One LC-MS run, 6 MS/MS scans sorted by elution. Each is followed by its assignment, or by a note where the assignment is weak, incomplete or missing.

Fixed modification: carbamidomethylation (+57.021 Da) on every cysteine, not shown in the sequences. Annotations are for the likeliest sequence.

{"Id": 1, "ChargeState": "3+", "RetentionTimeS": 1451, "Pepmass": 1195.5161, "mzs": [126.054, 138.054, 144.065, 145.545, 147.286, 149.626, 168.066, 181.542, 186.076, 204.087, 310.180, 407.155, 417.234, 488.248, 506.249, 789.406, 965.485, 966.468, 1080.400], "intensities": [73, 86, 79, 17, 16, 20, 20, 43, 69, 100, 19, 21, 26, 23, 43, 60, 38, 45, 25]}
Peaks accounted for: none made
Assignment: not identified

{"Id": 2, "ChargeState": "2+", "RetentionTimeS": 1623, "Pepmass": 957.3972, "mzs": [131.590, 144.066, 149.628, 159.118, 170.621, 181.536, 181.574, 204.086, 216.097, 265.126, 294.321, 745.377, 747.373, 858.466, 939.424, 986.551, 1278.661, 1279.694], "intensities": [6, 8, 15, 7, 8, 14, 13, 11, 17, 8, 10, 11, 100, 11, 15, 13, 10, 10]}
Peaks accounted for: none made
Assignment: not identified

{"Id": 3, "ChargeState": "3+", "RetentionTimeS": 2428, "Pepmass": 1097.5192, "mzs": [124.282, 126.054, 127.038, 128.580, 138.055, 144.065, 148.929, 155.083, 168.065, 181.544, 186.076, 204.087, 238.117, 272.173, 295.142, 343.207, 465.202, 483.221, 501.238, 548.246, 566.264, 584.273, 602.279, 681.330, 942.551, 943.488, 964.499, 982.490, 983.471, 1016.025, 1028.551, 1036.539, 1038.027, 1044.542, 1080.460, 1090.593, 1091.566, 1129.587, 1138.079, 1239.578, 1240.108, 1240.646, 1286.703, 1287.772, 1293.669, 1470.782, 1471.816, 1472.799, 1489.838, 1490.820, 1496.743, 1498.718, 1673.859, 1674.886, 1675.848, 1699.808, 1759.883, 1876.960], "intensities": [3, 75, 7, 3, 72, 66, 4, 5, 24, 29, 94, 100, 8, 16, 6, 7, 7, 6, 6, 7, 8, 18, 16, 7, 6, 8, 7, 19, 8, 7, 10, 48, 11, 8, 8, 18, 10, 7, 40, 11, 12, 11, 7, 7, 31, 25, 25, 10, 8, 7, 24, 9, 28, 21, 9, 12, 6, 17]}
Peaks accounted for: none made
Assignment: none found

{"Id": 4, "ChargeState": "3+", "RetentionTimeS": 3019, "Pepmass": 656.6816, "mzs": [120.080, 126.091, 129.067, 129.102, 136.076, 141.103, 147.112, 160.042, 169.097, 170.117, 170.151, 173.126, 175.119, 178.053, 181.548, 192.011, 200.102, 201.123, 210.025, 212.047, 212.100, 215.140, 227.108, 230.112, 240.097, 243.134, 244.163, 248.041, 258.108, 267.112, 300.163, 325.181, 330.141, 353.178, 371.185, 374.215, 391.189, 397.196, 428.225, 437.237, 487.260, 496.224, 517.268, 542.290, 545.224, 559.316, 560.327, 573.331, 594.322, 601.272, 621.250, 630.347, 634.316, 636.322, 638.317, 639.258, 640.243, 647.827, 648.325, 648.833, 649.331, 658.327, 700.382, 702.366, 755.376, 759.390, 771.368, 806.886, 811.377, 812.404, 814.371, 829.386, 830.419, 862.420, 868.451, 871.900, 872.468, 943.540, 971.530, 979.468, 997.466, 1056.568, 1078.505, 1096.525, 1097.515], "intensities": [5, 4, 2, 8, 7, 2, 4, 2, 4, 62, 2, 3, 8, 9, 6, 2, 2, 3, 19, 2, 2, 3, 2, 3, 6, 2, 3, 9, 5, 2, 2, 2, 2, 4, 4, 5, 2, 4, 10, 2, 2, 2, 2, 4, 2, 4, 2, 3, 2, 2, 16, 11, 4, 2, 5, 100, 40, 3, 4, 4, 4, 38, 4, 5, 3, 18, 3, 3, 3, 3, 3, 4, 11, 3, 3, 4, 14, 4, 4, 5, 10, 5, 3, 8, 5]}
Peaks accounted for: y1 +K = 147.112 | y5 = 559.316 | y6 +A = 630.347 | y7 +E = 759.390 | y8 +I = 872.468 | y9 +V = 971.530 | b5 = 601.272 | b7 +VE = 829.386 | b9 +PA = 997.466 | b10 +V = 1096.525 | y1-H2O = 129.102 | y5-NH3 = 542.290 | y8-NH3^2 = 428.225 | b7-H2O = 811.377 | b9-H2O = 979.468 | b10-H2O = 1078.505
Assignment: EDLDKVEPAVIEAQNAVK
Confidence in the match: very likely
Precursor mass error: +0.9 ppm

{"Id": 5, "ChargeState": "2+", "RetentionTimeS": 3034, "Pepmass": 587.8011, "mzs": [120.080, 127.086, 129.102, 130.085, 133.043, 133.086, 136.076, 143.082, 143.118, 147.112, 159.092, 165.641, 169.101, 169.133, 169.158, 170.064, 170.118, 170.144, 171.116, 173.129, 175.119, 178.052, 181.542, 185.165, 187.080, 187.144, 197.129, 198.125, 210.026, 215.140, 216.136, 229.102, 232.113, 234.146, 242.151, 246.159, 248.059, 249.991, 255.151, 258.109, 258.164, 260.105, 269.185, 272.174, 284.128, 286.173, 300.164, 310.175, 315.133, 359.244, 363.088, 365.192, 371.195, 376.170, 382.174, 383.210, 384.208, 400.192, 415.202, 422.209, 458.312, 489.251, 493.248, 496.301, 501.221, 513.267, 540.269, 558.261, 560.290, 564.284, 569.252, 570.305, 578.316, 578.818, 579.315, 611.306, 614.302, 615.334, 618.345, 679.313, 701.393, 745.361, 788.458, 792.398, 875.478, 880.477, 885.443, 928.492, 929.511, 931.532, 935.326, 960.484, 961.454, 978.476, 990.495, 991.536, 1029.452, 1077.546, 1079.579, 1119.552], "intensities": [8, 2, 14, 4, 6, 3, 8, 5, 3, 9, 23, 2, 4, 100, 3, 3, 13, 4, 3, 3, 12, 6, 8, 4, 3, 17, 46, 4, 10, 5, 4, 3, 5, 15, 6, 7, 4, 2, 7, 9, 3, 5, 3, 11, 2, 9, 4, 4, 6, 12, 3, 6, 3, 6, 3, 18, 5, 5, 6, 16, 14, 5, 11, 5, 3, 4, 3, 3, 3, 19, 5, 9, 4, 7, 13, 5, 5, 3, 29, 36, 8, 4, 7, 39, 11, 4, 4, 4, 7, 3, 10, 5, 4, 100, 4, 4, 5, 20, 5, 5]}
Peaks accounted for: none made
Assignment: unassigned

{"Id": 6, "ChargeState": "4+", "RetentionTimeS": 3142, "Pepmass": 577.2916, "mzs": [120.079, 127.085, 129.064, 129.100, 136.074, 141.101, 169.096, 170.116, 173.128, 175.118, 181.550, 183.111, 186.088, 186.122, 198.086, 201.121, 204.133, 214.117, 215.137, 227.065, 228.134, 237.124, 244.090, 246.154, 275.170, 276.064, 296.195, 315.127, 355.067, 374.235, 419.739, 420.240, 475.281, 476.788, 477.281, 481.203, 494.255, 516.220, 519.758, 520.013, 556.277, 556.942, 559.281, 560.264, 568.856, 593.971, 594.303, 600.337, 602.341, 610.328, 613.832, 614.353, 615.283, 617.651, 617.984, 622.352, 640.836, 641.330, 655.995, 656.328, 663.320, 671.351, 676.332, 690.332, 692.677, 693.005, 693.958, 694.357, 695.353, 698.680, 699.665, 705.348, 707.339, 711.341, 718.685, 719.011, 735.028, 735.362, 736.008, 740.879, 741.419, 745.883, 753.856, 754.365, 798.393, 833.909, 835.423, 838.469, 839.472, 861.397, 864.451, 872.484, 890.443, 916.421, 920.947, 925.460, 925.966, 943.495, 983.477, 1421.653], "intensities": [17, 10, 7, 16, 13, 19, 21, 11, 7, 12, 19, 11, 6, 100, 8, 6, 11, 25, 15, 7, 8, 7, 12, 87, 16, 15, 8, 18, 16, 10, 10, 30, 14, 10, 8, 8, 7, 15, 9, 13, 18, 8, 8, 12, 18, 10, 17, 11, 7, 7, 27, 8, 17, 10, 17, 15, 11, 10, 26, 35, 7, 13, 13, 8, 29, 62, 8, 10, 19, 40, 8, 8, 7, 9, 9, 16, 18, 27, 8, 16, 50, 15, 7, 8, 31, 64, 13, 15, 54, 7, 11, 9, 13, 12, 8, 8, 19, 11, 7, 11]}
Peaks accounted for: none made
Assignment: not identified

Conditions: The sample was taken from Homo sapiens. The protease used was trypsin. The mass spectrometer used was Orbitrap Eclipse, with HCD as the fragmentation method.